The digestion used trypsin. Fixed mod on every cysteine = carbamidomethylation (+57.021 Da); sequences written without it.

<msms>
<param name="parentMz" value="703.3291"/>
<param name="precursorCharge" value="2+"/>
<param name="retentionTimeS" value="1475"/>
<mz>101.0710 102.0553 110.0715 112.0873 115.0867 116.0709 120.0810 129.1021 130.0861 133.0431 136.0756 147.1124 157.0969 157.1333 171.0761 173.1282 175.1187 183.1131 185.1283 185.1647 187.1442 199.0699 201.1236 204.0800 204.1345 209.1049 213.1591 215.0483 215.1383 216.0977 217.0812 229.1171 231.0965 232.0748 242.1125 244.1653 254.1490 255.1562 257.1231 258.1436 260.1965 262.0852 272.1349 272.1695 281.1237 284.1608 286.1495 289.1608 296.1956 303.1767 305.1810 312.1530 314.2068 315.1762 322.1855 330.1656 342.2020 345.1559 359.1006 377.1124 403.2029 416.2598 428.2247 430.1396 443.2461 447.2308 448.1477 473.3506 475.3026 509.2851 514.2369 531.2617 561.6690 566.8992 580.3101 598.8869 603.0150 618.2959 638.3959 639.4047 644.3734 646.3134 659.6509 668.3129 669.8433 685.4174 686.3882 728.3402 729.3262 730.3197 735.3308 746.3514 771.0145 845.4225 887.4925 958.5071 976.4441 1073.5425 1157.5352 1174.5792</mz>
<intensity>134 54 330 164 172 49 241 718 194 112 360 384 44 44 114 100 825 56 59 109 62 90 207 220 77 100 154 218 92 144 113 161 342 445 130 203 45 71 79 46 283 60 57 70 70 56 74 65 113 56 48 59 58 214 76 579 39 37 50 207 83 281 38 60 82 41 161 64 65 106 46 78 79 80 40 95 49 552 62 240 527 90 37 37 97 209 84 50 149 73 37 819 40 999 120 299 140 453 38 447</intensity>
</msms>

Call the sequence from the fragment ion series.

Taking the precursor at m/z 703.3291 with its charge of 2+, we get a neutral mass of 1404.644 Da.

The y series is read from the C-terminus and starts from water plus a proton (19.018):
y1 175.1187: +156.1009 = R
y2 289.1608: +114.0421 = N
y3 403.2029: +114.0421 = N
y4 531.2617: +128.0588 = Q
y5 618.2959: +87.0342 = S
y6 746.3514: +128.0555 = Q
y7 845.4225: +99.0711 = V
y8 958.5071: +113.0846 = L/I
y9 1073.5425: +115.0354 = D
y10 1174.5792: +101.0367 = T
Difference between MH+ and the last y ion: 231.07 = possibly A + C(+57.02)

With a proton (1.007) as the starting point, the b ladder from the N-terminus reads:
b2 232.0748: +231.0675 = possibly A + C(+57.02)
b4 448.1477: +216.0729 = possibly D + T, or E + S

What the steps support is <231.0675>TDLVQSQNNR; they leave the rest open. Read L as L or I.

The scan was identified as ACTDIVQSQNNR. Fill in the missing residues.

231.0675 Da is AC[Carbamidomethyl], whose residues add up to 231.068.
Calculated mass 1404.642 Da; observed 1404.644 Da.

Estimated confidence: almost certain, 99%
Marked peaks: 175.12 [y1] | 289.16 [y2] | 403.20 [y3] | 531.26 [y4] | 618.30 [y5] | 746.35 [y6] | 845.42 [y7] | 958.51 [y8] | 1073.54 [y9] | 1174.58 [y10] | 232.07 [b2] | 448.15 [b4] | 272.13 [y2-NH3] | 514.24 [y4-NH3] | 728.34 [y6-H2O] | 729.33 [y6-NH3] | 430.14 [b4-H2O] | 204.08 [a2] | 312.15 [internal TDI-H2O] | 330.17 [internal TDI] | 359.10 [internal CTD-H2O] | 377.11 [internal CTD] | 101.07 [Imm-Q] | 112.09 [Imm-R-NH3] | 133.04 [Imm-C(cam)]